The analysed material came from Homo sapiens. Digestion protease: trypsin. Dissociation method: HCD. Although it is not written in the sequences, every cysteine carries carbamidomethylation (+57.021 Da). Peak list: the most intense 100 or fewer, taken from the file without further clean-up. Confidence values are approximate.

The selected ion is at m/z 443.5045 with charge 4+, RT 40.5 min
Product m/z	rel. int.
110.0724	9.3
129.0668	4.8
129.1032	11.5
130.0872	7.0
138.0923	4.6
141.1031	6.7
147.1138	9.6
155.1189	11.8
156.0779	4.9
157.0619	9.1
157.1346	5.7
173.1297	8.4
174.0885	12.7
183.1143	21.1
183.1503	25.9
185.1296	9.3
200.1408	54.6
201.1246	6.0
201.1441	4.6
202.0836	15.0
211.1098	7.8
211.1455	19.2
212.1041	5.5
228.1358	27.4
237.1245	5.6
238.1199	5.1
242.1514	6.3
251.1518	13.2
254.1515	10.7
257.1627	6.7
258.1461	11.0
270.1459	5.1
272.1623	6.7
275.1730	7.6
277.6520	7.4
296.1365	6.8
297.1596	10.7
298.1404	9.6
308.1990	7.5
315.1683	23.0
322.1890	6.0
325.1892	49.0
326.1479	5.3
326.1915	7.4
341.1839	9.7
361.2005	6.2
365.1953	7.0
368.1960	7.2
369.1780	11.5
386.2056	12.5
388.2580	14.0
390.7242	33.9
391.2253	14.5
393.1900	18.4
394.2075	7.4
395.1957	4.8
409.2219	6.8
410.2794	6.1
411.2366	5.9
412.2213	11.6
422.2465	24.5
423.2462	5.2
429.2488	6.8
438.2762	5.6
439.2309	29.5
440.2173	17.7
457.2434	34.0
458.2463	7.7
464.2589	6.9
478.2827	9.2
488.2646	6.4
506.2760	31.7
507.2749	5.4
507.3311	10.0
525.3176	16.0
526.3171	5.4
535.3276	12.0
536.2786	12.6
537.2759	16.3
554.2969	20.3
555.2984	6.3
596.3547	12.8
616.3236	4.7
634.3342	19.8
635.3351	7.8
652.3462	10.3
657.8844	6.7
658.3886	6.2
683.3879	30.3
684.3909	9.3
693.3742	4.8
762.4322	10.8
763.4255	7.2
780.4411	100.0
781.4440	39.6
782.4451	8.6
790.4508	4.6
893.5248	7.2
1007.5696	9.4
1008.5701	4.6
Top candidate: NSLAAPPLNLPSAHLQK (0.99)
Theoretical neutral mass: 1769.9788 Da | Precursor mass error: +5.7 ppm | Intensity explained: 82% | From protein: Leucine-rich repeat transmembrane protein FLRT1 (FLRT1, Q9NZU1) | Position in protein: 258-274 | Observed mass: 1769.989 Da
Peak labels: 110.0724: immonium H, 129.1032: y1-H2O, 130.0872: y1-NH3, 138.0923: y2 2+, 147.1138: y1, 157.1346: int LA-CO, 173.1297: int SL-CO, 174.0885: a2, 183.1143: int SL-H2O, 183.1503: int PL-CO, 185.1296: int LA, 200.1408: int LN-CO, 201.1246: int SL, 201.1441: int LN-CO iso1, 202.0836: b2, 211.1455: int PL, 228.1358: int LN, 242.1514: int LQ, 251.1518: int HL, 254.1515: int SLA-H2O, 257.1627: y2-H2O, 258.1461: y2-NH3, 272.1623: int SLA, 275.1730: y2, 296.1365: int SAH, 297.1596: b3-H2O, 298.1404: b3-NH3, 308.1990: int PPL, 315.1683: b3, 322.1890: int AHL, 325.1892: int PLN, 326.1915: int PLN iso1, 368.1960: b4-H2O, 369.1780: b4-NH3, 386.2056: b4, 388.2580: y3, 390.7242: y7 2+, 391.2253: y7 2+ iso1, 393.1900: int PSAH, 409.2219: int SAHL, 412.2213: int NLPS, 429.2488: a5, 438.2762: int PLNL, 439.2309: b5-H2O, 440.2173: b5-NH3, 457.2434: b5, 458.2463: b5 iso1, 506.2760: int PSAHL, 507.2749: int PSAHL iso1, 525.3176: y4, 526.3171: y4 iso1, 535.3276: int PPLNL, 537.2759: b6-NH3, 554.2969: b6, 555.2984: b6 iso1, 596.3547: y5, 634.3342: int PSAHLQ, 635.3351: int PSAHLQ iso1, 657.8844: y12 2+, 658.3886: y12 2+ iso1, 683.3879: y6, 684.3909: y6 iso1, 762.4322: y7-H2O, 780.4411: y7, 781.4440: y7 iso1, 782.4451: y7 iso2, 893.5248: y8, 1007.5696: y9, 1008.5701: y9 iso1